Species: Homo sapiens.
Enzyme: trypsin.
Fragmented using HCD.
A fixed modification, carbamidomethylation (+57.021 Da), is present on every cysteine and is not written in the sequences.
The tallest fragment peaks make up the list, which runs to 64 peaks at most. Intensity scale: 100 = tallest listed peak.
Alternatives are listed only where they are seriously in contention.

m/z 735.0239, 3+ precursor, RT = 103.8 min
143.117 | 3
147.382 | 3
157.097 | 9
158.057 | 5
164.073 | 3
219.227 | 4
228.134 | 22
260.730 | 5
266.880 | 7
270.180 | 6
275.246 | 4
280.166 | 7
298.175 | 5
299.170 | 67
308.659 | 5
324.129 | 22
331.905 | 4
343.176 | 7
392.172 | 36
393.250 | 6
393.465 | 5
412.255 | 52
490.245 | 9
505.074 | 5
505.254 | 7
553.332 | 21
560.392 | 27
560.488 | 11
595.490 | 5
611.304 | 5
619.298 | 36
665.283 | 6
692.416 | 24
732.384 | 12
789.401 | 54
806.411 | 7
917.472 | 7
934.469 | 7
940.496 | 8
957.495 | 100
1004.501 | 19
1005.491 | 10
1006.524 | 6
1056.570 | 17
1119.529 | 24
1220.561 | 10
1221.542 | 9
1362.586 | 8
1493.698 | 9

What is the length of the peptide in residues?
Number of residues: 20.

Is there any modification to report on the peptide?
Yes, modified as follows: carbamylation on the N-terminus.

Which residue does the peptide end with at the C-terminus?
Arginine, written R.

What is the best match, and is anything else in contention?
(carb)-NPSIVGVLCTDSQGLNLGCR
Certainty: 0.99
Also possible: -

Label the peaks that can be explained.
158.057,b1
270.180,int(IVG)
280.166,int(PSI-18)
298.175,int(PSI)
299.170,int(QGL)
324.129,b3-18
392.172,y3
505.254,y4
553.332,int(PSIVGV)
611.304,b6
619.298,y5
732.384,y6
789.401,y7
917.472,y8
1004.501,y9
1119.529,y10
1220.561,y11
1362.586,y12-18
1493.698,y13

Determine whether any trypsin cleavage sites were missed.
No missed cleavages.

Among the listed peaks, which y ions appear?
y3, y4, y5, y6, y7, y8, y9, y10, y11 and y13.